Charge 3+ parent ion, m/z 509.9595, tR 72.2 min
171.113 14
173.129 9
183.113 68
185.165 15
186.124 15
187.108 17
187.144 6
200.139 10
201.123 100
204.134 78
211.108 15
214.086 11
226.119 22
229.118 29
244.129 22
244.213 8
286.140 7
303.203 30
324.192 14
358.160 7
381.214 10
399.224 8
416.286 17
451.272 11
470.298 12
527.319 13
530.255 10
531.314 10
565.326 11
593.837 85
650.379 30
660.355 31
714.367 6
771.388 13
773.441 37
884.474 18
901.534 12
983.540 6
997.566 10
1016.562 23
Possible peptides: {"EVLGIDKIEDIVGK": "99%"}
Molecular formula: C68H118N16O23; Theoretical neutral mass: 1526.8556 Da; Cleavages seen: 11 of 13; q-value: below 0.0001; Source protein: Ran-binding protein, putative (EHI_009630, C4LZ37); Order not shown by the fragments: E1-V2, G13-K14
Interpreted peaks: 201.12 = a2, 593.84 = y11 2+, 204.13 = y2, 773.44 = y7, 660.36 = y6, 303.20 = y3, 650.38 = y12 2+, 229.12 = b2, 1016.56 = y9, 244.13 = internal DK, 187.11 = y2-NH3, 416.29 = y4, 186.12 = y2-H2O, 211.11 = b2-H2O, 171.11 = internal LG, 324.19 = b3-H2O, 901.53 = y8, 470.30 = internal IDKI, 565.33 = y10 2+, 451.27 = y8 2+, 531.31 = y5, 997.57 = b9, 381.21 = b4-H2O, 399.22 = b4, 358.16 = internal IED, 286.14 = internal GID

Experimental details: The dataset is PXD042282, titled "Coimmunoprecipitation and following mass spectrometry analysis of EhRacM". organism=Entamoeba histolytica HM-1:IMSS. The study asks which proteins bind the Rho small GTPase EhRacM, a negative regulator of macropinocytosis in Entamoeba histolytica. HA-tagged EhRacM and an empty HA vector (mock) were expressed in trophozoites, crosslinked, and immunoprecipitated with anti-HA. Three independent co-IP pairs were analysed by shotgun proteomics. The sample: strain: HM-1:IMSS; material: trophozoites; genotype: HA-EhRacM overexpression; treatment: DSP crosslinking; medium: BIS medium; extract: anti-HA co-immunoprecipitation eluate. Digestion enzyme: trypsin. MS used: Orbitrap Fusion Lumos.